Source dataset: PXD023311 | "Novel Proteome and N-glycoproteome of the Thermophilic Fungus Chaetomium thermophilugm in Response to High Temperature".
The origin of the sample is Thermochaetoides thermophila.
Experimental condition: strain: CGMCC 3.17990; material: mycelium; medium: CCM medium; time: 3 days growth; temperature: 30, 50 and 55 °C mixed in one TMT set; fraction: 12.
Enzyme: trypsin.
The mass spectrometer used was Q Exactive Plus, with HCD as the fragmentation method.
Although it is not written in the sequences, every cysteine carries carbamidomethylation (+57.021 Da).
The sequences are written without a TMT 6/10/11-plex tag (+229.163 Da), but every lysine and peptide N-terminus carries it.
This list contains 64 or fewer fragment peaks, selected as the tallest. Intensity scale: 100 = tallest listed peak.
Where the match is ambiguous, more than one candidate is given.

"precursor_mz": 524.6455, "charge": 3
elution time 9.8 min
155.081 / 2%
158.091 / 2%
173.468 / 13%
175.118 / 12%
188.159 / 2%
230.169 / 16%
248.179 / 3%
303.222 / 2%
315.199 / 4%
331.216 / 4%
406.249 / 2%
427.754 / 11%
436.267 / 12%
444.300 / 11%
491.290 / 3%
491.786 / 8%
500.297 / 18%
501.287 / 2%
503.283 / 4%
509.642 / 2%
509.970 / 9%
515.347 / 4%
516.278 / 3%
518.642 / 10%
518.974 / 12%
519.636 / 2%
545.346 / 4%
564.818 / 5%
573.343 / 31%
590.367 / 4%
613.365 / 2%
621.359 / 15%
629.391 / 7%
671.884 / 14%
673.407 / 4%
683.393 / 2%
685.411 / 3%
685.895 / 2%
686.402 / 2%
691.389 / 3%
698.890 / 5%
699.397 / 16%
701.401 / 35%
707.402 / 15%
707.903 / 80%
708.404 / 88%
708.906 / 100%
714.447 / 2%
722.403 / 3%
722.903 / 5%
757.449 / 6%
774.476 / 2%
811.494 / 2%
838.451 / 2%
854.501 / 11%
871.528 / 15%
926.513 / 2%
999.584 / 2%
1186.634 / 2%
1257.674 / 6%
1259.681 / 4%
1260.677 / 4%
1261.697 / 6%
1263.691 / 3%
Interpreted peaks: {"175.118": "y(1)", "774.476": "y(5)", "871.528": "y(6)", "436.267": "y(6)^2", "999.584": "y(7)", "500.297": "y(7)^2", "564.818": "y(8)^2", "621.359": "y(9)^2", "331.216": "b(1)", "444.300": "b(2)", "573.343": "b(3)", "701.401": "b(4)", "926.513": "b(7)", "158.091": "y(1)-17", "515.347": "y(2)-17", "629.391": "y(3)-17", "315.199": "y(3)-17^2", "757.449": "y(5)-17", "854.501": "y(6)-17", "427.754": "y(6)-17^2", "491.786": "y(7)-17^2", "683.393": "b(4)-18", "838.451": "b(6)-17", "303.222": "a(1)", "545.346": "a(3)", "673.407": "a(4)", "518.642": "prec-18^3", "518.974": "prec-17^3", "230.169": "cleaved tag"}
Rank 1: TLEQPGANKR
Estimated confidence: near certain
Monoisotopic mass: 1570.9197 Da | Precursor error: -3.2 ppm | Bond coverage: 7 of 9 | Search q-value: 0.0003 | Source protein: Calcium channel YVC1-like C-terminal transmembrane domain-containing protein (CTHT_0036450, G0S7D3) | Position in protein: 178-187 | Residues whose order the peaks leave open: G6-A7, N8-K9